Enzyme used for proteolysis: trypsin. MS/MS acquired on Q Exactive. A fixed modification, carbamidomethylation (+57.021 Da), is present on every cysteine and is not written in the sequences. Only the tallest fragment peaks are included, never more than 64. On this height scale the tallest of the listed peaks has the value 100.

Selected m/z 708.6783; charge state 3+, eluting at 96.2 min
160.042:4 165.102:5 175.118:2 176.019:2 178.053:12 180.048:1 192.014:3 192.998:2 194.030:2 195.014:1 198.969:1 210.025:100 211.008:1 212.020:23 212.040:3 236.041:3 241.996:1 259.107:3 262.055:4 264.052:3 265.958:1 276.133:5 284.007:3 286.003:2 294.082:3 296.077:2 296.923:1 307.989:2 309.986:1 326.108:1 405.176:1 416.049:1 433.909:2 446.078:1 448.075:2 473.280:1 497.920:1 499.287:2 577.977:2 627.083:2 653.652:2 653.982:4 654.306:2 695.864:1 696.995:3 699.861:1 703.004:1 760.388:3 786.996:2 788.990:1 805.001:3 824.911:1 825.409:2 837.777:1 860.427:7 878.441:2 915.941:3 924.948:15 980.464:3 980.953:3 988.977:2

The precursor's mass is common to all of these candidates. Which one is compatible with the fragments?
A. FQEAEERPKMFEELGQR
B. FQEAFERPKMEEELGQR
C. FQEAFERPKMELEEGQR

It's A: FQEAEERPKMFEELGQR. Counting the matched b and y ions gives 11 for A, 8 for B and 7 for C.

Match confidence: 99%
Fragment assignments:
m/z 924.948: y15(2+)
m/z 860.427: y14(2+)
m/z 276.133: b2
m/z 980.464: y16-NH3(2+)
m/z 760.388: y12(2+)
m/z 915.941: y15-H2O(2+)
m/z 259.107: b2-NH3
m/z 825.409: y13(2+) isotope
m/z 878.441: y7
m/z 988.977: y16(2+)
m/z 175.118: y1
m/z 824.911: y13(2+)
m/z 473.280: y4
m/z 405.176: b3
m/z 695.864: y11(2+)
m/z 703.004: precursor-NH3(3+)